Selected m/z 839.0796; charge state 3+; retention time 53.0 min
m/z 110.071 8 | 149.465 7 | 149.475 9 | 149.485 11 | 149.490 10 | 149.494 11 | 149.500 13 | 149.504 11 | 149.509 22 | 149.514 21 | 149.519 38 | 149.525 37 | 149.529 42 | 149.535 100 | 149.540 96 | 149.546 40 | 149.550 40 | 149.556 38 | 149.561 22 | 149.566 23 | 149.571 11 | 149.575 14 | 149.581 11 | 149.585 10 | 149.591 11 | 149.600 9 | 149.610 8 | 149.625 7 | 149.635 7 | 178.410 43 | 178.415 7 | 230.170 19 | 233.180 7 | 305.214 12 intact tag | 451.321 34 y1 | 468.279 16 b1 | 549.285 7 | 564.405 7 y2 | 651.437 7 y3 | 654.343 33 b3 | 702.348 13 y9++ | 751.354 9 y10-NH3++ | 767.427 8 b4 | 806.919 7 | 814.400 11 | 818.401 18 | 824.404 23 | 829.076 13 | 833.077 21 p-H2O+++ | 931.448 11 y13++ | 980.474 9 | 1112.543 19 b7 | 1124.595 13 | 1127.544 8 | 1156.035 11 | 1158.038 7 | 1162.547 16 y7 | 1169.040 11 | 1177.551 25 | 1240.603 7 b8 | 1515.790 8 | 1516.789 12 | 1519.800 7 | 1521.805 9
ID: [+304.2071]-YADLTEDQLPSC[+57.0215]ESLK[+304.2071] plus a calcium ion in place of two protons (+37.947 Da), site not determined
How sure: 0.90
Protein match: Phosphoglycerate mutase 1 (PGAM1, P18669) | Position in protein: 142-157 | Organism: Homo sapiens | Neutral mass: 2514.217 Da

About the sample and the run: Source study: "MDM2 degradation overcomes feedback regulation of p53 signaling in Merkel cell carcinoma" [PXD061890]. Sample origin: Homo sapiens. Digestion of the proteins employed trypsin. The peptide ions were fragmented by HCD; the mass spectrometer was Orbitrap Fusion Lumos.